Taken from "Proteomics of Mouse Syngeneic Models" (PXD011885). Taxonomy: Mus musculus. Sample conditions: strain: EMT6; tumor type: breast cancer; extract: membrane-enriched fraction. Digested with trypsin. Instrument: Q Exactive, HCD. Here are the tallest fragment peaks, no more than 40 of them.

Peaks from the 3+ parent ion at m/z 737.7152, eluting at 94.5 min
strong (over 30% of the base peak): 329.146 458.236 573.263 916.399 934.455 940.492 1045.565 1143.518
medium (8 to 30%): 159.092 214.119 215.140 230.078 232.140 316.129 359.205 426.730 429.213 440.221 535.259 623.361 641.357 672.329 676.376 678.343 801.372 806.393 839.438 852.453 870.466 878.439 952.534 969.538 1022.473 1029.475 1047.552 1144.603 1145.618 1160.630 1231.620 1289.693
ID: LAQQTVATGVVNIDEVDPEGR (99%)
Modifications: none | Elemental formula: C93H155N27O35 | Precursor error: +2.7 ppm | Intensity explained: 46% | Bonds covered: 11 of 20 | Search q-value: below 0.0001 | Species: Mus musculus | Neutral mass: 2210.124 Da
Annotated peaks: y(2) 232.140, y(4) 458.236, y(5) 573.263, y(6) 672.329, y(7) 801.372, y(8) 916.399, y(9) 1029.475, y(10) 1143.518, b(6) 641.357, b(9) 870.466, b(10) 969.538, y(4)-H2O 440.221, b(9)-H2O 852.453, VN internal 214.119